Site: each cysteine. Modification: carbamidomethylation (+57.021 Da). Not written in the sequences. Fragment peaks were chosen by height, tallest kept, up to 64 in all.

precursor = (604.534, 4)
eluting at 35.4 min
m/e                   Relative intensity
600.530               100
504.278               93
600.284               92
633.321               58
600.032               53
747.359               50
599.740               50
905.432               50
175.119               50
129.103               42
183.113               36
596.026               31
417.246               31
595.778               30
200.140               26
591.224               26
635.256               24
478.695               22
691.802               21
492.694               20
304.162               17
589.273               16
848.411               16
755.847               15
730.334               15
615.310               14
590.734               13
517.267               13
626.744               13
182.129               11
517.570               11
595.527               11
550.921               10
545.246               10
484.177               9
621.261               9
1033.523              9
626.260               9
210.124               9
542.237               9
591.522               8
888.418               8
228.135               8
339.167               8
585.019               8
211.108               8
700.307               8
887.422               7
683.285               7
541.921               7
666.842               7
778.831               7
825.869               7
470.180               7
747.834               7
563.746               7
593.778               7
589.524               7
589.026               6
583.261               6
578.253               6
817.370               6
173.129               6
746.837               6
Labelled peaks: 600.530 parent-NH3(4+) iso1, 504.278 y4, 600.284 parent-NH3(4+), 633.321 y5, 600.032 parent-H2O(4+), 747.359 y6, 905.432 y8, 175.119 y1, 417.246 y3, 200.140 a2, 304.162 y2, 848.411 y7, 755.847 b13(2+), 730.334 y6-NH3, 615.310 y5-H2O, 517.267 y9(2+), 1033.523 y9, 210.124 b2-H2O, 888.418 y8-H2O iso1, 228.135 b2, 339.167 b3-NH3, 211.108 b2-NH3, 887.422 y8-H2O, 666.842 y12(2+), 746.837 b13-H2O(2+)
Sequence: QVQSLTCEVDALKGTNESLER with a calcium ion in place of two protons (+37.947 Da) (unlocalised) [90%]
Protein match: Vimentin (VIM, P08670)
Residues: 322-342
Species: Homo sapiens
Precursor neutral mass: 2414.107 Da

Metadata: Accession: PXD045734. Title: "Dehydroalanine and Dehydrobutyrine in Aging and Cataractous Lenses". Sample: Homo sapiens. The study quantifies dehydroalanine and dehydrobutyrine modifications on human lens proteins as a function of donor age and age-related nuclear cataract. Lenses from donors of different age groups, with or without cataract, were dissected into regions and fractionated by solubility before label-free proteomics. The protease here was trypsin. The spectra come from Q Exactive, and fragmentation was by HCD.